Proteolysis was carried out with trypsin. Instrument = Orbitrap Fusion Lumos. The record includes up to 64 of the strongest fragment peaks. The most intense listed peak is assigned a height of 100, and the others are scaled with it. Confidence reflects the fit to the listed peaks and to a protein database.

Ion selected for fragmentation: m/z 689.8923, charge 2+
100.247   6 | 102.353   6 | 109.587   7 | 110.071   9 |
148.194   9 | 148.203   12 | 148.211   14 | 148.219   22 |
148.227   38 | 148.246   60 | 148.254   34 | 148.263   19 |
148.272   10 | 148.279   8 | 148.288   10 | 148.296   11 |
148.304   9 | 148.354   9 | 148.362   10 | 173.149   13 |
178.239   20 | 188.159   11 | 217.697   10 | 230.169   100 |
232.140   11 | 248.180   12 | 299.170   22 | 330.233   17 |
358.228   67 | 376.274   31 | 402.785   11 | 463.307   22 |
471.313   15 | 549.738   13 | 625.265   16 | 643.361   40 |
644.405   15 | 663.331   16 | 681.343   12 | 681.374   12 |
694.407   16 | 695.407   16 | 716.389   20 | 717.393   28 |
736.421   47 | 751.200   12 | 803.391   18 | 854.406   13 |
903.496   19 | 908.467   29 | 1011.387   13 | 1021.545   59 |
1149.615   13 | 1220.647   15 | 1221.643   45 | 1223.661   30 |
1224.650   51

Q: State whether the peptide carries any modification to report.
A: Yes. Modification list: a TMT 6/10/11-plex tag on the N-terminus, carbamidomethylation on C5 and a TMT 6/10/11-plex tag on K8.

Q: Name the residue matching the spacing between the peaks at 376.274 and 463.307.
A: Delta = 87.033; match: serine (S) (residue mass 87.032).

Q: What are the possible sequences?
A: [TMT6plex]-QLGDC[Carbamidomethyl]ISK[TMT6plex]
Confidence in the match: 99%
Also possible: none

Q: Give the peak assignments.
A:
376.27 → y1 +K[TMT6plex]
463.31 → y2 +S
736.42 → y4 +C[Carbamidomethyl]I
908.47 → y6 +GD
1021.55 → y7 +L
358.23 → b1 +[TMT6plex]-Q
471.31 → b2 +L
643.36 → b4 +GD
803.39 → b5 +C[Carbamidomethyl]
330.23 → a1
681.37 → prec-NH3^2
230.17 → intact tag

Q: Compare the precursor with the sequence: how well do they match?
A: The error is +0.6 ppm, given a calculated m/z of 689.8919.